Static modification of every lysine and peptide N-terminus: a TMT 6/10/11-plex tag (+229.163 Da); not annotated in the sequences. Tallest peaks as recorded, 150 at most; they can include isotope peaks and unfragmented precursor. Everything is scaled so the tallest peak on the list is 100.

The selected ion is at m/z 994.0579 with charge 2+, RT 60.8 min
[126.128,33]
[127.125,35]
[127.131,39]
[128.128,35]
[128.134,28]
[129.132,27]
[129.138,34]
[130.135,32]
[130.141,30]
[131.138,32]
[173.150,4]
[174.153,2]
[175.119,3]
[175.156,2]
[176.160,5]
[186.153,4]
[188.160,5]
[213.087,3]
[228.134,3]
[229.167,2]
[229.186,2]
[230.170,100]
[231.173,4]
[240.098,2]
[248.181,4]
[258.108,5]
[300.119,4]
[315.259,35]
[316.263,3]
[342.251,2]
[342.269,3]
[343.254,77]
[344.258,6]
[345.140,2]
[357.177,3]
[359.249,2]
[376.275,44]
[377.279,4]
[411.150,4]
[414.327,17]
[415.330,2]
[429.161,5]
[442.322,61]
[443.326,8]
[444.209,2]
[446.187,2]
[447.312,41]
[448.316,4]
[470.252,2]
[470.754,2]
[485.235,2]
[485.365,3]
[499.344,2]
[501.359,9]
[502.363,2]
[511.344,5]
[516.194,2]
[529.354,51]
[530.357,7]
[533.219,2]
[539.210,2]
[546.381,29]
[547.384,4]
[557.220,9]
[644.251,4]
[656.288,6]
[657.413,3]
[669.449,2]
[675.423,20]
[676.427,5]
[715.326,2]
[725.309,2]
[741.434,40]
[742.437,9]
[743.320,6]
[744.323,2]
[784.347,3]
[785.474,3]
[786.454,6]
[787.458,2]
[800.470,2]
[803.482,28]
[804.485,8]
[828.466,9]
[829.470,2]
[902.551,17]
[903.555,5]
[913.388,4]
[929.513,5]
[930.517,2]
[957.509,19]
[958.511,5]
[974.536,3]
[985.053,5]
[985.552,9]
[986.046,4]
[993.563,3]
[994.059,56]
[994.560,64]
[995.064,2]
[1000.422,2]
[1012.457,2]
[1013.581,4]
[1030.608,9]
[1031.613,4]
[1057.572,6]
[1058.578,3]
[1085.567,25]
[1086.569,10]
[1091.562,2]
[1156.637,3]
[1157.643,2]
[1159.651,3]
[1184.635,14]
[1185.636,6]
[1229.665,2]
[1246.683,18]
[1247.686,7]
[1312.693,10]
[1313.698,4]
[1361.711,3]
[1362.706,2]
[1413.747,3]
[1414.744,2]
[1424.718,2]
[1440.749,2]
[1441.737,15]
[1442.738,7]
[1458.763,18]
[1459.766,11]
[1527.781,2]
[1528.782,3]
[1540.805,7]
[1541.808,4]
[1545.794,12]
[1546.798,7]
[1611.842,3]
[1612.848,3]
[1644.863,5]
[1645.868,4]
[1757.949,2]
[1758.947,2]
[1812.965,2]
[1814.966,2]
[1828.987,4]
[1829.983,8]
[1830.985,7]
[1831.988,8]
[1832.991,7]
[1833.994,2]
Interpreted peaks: reporter (126.128), reporter (127.125), reporter (127.131), reporter (128.128), reporter (128.134), reporter (129.132), reporter (129.138), reporter (130.135), reporter (130.141), reporter (131.138), internal-PD (213.087), internal-QV (228.134), cleaved tag (230.170), cleaved tag iso1 (231.173), internal-EQ-H2O (240.098), internal-EQ (258.108), internal-SPD (300.119), a1 (315.259), a1 iso1 (316.263), b1 (343.254), b1 iso1 (344.258), internal-SEQ (345.140), internal-EQV (357.177), y1-NH3 (359.249), y1 (376.275), y1 iso1 (377.279), a2 (414.327), a2 iso1 (415.330), internal-PDSE (429.161), b2 (442.322), b2 iso1 (443.326), internal-SEQV (444.209), y2 (447.312), y2 iso1 (448.316), internal-EQVQ (485.235), a3 (501.359), a3 iso1 (502.363), b3-H2O (511.344), b3 (529.354), b3 iso1 (530.357), y3 (546.381), y3 iso1 (547.384), internal-PDSEQ (557.220), internal-PDSEQV (656.288), y4-H2O (657.413), y4 (675.423), y4 iso1 (676.427), b5 (741.434), b5 iso1 (742.437), y5-H2O (785.474), y5-NH3 (786.454), y5-NH3 iso1 (787.458), a6 (800.470), y5 (803.482), y5 iso1 (804.485), b6 (828.466), b6 iso1 (829.470), y6 (902.551), y6 iso1 (903.555), a7 (929.513), a7 iso1 (930.517), b7 (957.509), b7 iso1 (958.511), precursor-H2O^2 (985.053), precursor-NH3^2 (985.552), precursor-NH3^2 iso1 (986.046), precursor^2 (994.059), precursor^2 iso1 (994.560), precursor^2 iso2 (995.064), y7-NH3 (1013.581), y7 (1030.608), y7 iso1 (1031.613), a8 (1057.572), a8 iso1 (1058.578), b8 (1085.567), b8 iso1 (1086.569), a9 (1156.637), a9 iso1 (1157.643), y8 (1159.651), b9 (1184.635), b9 iso1 (1185.636), y9-NH3 (1229.665), y9 (1246.683), y9 iso1 (1247.686), b10 (1312.693), b10 iso1 (1313.698), y10 (1361.711), y10 iso1 (1362.706), a11 (1413.747), a11 iso1 (1414.744), b11-NH3 (1424.718), y11-H2O (1440.749), b11 (1441.737), b11 iso1 (1442.738), y11 (1458.763), y11 iso1 (1459.766), y12-H2O (1527.781), y12-H2O iso1 (1528.782), b12 (1540.805), b12 iso1 (1541.808), y12 (1545.794), y12 iso1 (1546.798), b13 (1611.842), b13 iso1 (1612.848), y13 (1644.863), y13 iso1 (1645.868)
Hits:
1. LVSPDSEQVQEVAK 0.99
Theoretical neutral mass: 1986.1039 Da; Mass error: -1.3 ppm; Bond coverage: 13 of 13; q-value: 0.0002; Observed mass: 1986.101 Da

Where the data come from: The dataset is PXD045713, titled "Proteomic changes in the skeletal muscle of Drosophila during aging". The sample under study is from Drosophila melanogaster. The study asks how the skeletal muscle proteome of Drosophila changes with age, as part of work on the ubiquitin-conjugating enzyme UBE2D/eff in proteostasis. Thoraces from young (1-week) and old (8-week) male w1118 flies (5 biological replicates each) were TMT-labelled, pooled and fractionated, so every run holds all samples. Sample details: run type: fraction series; strain: w1118; material: thorax (skeletal muscle), male; mixed conditions: age 1 week and 8 weeks; fraction: 13. Enzyme: trypsin. Acquired on Orbitrap Fusion with HCD.